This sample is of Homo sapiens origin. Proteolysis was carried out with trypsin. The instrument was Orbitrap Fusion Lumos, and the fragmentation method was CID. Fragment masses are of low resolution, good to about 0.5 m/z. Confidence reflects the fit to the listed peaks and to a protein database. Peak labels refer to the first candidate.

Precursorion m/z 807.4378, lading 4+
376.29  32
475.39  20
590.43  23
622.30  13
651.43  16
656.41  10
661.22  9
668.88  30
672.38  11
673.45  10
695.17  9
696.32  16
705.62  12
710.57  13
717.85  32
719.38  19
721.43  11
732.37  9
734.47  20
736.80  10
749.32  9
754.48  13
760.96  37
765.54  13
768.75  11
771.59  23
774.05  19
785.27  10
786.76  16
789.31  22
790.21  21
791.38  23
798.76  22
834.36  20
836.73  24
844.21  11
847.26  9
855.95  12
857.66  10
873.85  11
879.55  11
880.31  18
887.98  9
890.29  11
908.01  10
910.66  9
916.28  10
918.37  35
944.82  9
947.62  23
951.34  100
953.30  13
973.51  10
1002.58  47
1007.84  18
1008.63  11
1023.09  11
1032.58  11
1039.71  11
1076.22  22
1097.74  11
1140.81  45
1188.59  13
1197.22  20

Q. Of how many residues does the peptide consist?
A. Its length is 23 residues.

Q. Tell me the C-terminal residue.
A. The residue is lysine (K).

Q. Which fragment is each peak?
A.
1002.58  b15²⁺
1140.81  b17²⁺
376.29  y1
590.43  y3
947.62  y6
1076.22  b16²⁺
834.36  y5
475.39  y2
1197.22  b18²⁺
719.38  y4
651.43  b11²⁺
1188.59  b10
695.17  b12²⁺

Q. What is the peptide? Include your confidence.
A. [TMT6plex]-LAIGVEGGFDLSEEK[TMT6plex]FELDEDVK[TMT6plex] - very strong

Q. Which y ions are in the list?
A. y1, y2, y3, y4, y5 and y6.

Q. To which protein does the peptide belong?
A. Ubiquitin carboxyl-terminal hydrolase 5 (USP5, P45974), residues 99 to 121.

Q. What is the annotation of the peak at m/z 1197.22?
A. Peak at m/z 1197.22, assigned b18²⁺: the first 18 residues (LAIGVEGGFDLSEEKFEL), charge 2+.

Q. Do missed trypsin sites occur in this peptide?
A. The missed-cleavage count is 1, with no cut after K15.